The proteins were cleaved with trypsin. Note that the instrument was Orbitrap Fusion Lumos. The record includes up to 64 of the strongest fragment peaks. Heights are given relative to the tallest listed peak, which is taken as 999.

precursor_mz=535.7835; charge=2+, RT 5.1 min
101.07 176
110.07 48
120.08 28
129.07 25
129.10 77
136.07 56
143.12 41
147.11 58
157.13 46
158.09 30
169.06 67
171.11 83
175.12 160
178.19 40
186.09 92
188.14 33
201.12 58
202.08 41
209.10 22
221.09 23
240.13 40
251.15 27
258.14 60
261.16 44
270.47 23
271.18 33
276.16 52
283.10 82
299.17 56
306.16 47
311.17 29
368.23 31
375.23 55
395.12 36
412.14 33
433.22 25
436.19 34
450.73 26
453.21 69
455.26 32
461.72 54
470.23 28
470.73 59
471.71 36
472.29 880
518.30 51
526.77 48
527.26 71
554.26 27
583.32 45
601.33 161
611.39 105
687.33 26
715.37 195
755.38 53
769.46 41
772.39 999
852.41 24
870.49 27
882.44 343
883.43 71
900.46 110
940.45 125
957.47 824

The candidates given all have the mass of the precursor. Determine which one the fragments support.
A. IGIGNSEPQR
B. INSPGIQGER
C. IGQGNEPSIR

Pick C, IGQGNEPSIR.

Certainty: 0.99
Fragment annotation: y7 at 772.39, y4 at 472.29, y9 at 957.47, y8-H2O at 882.44, y6 at 715.37, immonium Q at 101.07, y5 at 601.33, y1 at 175.12, y9-NH3 at 940.45, y8 at 900.46, internal GQ at 186.09, b2 at 171.11, p-NH3²⁺ at 527.26, y8-NH3 at 883.43, b5-NH3 at 453.21, y9-NH3²⁺ at 470.73, internal SI at 201.12, b3 at 299.17, y3 at 375.23, y5-H2O at 583.32, a2 at 143.12, a3 at 271.18, y4-NH3 at 455.26, y1-NH3 at 158.09, b5 at 470.23, y8²⁺ at 450.73